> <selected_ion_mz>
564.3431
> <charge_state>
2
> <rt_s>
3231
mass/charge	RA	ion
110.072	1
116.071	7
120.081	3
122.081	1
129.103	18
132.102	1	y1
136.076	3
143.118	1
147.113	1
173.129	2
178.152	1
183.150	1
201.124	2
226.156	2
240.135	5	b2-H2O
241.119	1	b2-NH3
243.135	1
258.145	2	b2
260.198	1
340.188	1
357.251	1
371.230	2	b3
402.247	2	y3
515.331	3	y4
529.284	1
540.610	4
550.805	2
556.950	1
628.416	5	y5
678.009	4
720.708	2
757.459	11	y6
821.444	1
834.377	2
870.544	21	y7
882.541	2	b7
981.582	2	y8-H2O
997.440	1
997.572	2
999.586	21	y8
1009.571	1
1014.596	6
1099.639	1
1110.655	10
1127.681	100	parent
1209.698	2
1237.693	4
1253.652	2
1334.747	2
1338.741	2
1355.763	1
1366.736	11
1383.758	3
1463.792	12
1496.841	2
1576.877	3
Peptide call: KEIEILRNL
Match confidence: 98%
Other contenders: -
Modified residues: none
Theoretical neutral mass: 1126.6710 Da
Matched intensity: 57%
From protein: Tyrosine-protein kinase JAK1 (JAK1, P23458)

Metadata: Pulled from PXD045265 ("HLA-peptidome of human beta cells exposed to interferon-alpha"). This sample is of Homo sapiens origin. Undigested sample; no protease applied. Acquired on Q Exactive HF.